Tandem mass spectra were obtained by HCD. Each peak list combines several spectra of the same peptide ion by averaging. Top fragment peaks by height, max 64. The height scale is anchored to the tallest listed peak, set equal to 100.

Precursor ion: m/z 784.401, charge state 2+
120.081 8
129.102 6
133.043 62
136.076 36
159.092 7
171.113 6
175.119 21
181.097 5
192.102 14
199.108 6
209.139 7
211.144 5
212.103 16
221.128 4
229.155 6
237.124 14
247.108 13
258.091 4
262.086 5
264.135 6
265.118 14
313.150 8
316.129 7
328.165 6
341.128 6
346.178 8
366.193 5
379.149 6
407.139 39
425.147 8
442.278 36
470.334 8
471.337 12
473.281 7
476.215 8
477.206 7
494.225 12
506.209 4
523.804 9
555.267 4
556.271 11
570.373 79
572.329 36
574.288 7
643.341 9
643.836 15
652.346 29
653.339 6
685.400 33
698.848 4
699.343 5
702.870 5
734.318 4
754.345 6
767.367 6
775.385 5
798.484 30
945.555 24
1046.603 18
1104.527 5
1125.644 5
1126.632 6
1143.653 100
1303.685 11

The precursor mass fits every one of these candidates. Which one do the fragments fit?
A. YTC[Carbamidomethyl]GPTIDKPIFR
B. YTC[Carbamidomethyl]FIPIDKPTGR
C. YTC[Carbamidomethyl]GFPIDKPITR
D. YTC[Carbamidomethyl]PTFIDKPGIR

Choose D, YTC[Carbamidomethyl]PTFIDKPGIR. Number of matched b and y ions: 8 for A, 8 for B, 8 for C and 16 for D.

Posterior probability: 99%
Ions assigned: y1 = 175.119; y4 = 442.278; y5 = 570.373; y6 = 685.400; y7 = 798.484; y8 = 945.555; y8^2 = 473.281; y9 = 1046.603; y9^2 = 523.804; y10 = 1143.653; y10^2 = 572.329; y11 = 1303.685; y11^2 = 652.346; y12^2 = 702.870; b2 = 265.118; b3 = 425.147; y10-18 = 1125.644; y10-17 = 1126.632; y11-18^2 = 643.341; y11-17^2 = 643.836; b2-18 = 247.108; b3-18 = 407.139; a2 = 237.124; int(GI) = 171.113; int(PT-18) = 181.097; int(PT) = 199.108; int(C[Carbamidomethyl]P) = 258.091; int(TC[Carbamidomethyl]) = 262.086; int(PTF-18) = 328.165; int(PTF) = 346.178; int(C[Carbamidomethyl]PTF) = 506.209; int(PTFID) = 574.288; immonium F = 120.081; immonium C(cam) = 133.043; immonium Y = 136.076